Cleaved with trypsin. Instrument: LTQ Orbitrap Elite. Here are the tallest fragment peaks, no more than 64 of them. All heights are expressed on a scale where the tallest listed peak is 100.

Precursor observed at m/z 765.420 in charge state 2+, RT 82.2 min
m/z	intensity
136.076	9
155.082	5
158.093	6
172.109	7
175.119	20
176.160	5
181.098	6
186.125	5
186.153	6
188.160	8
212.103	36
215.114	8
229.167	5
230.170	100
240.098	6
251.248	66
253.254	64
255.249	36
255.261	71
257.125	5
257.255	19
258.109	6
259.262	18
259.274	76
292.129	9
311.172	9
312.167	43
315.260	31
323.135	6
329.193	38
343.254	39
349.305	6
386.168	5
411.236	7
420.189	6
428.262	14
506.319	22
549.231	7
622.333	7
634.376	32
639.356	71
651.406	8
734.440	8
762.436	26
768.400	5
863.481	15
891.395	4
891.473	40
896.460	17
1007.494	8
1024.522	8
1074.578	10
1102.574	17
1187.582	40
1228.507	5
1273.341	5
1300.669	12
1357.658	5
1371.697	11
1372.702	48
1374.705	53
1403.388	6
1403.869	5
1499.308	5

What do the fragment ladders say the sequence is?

Neutral precursor mass: 1528.825 Da, from m/z 765.420 at charge 2+.

The y series goes from the C-terminus, and its starting value is water plus a proton (19.018):
y1 175.119: +156.101 = R
y3 329.193: +154.074 = a gap that could be G + P
y4 428.262: +99.069 = V
y6 639.356: +211.094 = a gap that could be N + P
y7 768.400: +129.044 = E
y8 896.460: +128.060 = Q
y9 1024.522: +128.062 = Q
y10 1187.582: +163.060 = Y
Delta mass, final y ion to intact peptide (MH+): 342.25 = L/I with the terminal +229.16

b ions in order from the N-terminus, measured from a proton (1.007):
b1 343.254: +342.247 = L/I with the terminal +229.16
b2 506.319: +163.065 = Y
b3 634.376: +128.057 = Q
b4 762.436: +128.060 = Q
b5 891.473: +129.037 = E
b7 1102.574: +211.101 = a gap that could be N + P

Partial sequence: [TMT6plex]-LYQQE[gap 211.101]V[gap 154.074]R. Any L could be I.

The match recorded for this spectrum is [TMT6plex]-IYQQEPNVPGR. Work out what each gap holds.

Gap 211.101 -> PN (211.096)
Gap 154.074 -> PG (154.074)
Calculated mass 1528.820 Da; observed 1528.825 Da.

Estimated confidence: 99%
Peaks accounted for:
175.119	y1
329.193	y3
428.262	y4
639.356	y6
768.400	y7
896.460	y8
1024.522	y9
1187.582	y10
343.254	b1
506.319	b2
634.376	b3
762.436	b4
891.473	b5
1102.574	b7
158.093	y1-NH3
215.114	y2-NH3
312.167	y3-NH3
411.236	y4-NH3
622.333	y6-NH3
1007.494	y9-NH3
315.260	a1
734.440	a4
863.481	a5
1074.578	a7
311.172	int PNV
386.168	int QQE
420.189	int YQQ
549.231	int YQQE
136.076	imm. Y
230.170	cleaved tag